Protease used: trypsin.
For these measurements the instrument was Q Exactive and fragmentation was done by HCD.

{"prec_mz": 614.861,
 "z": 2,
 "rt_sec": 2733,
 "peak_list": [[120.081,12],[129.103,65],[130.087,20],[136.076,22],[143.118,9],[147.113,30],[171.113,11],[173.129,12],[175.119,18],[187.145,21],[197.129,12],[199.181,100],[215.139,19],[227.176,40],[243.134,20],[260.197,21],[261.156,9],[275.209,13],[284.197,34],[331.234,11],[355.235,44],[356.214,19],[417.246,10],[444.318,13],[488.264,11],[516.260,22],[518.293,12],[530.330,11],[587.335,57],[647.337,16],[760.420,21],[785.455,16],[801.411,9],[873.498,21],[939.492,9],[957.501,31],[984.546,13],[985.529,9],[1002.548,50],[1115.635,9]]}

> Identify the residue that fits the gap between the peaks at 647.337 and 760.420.
It works out to 113.083, which fits leucine or isoleucine (L/I) (residue mass 113.084).

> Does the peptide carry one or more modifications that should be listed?
No modification to report.

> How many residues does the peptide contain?
The peptide is 10 residues long.

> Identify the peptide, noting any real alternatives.
IIELLENEKK
Estimated confidence: 99%

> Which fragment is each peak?
y1-H2O 129.10, y1-NH3 130.09, y1 147.11, a2 199.18, internal-IE-CO 215.14, b2 227.18, internal-IE 243.13, y2 275.21, b3 356.21, y4 518.29, y5 647.34, y6 760.42, y7 873.50, y8-H2O 984.55, y8-NH3 985.53, y8 1002.55, y9 1115.64

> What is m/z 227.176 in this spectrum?
The identity of the m/z 227.176 peak is b2: the first 2 residues (II), charge 1+.

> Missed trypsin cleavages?
After K9; 1 in total.